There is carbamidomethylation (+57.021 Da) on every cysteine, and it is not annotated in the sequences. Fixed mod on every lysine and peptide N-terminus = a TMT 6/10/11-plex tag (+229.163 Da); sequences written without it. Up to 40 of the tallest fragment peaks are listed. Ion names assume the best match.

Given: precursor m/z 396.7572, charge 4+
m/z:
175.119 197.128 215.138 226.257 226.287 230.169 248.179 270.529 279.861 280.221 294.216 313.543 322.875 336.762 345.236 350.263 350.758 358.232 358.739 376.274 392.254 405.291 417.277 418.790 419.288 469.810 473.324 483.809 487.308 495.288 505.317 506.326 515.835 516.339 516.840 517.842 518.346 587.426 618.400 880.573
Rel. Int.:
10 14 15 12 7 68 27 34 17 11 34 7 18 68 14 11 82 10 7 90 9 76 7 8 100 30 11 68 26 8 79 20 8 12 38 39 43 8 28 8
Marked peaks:
ion	m/z
y1 +K	376.27
y2 +E	505.32
y3 +L	618.40
b1 +K	587.43
b1(2+)	294.22
b2(2+) +I	350.76
b3(2+) +H	419.29
b3(3+)	279.86
b4(2+) +E	483.81
b4(3+)	322.88
y2-H2O	487.31
prec-H2O(4+)	392.25
intact tag	230.17
Hits: {"KIHELEK": 0.50, "KLHELEK": 0.50}
Neutral mass: 1583.000 Da

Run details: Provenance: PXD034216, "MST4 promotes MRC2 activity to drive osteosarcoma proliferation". The sample originates from Homo sapiens. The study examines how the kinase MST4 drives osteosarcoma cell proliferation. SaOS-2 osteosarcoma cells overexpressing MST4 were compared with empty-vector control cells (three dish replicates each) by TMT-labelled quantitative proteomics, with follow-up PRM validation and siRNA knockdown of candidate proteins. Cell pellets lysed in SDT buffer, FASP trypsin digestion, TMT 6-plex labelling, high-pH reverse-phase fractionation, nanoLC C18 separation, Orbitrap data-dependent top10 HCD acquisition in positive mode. Experimental condition: strain: SaOS-2; material: osteosarcoma cells; tmt mix: MST4 overexpression and empty vector control, three replicates each. Protease: trypsin. Mass spectrometer: Orbitrap Fusion. Fragmentation method: HCD.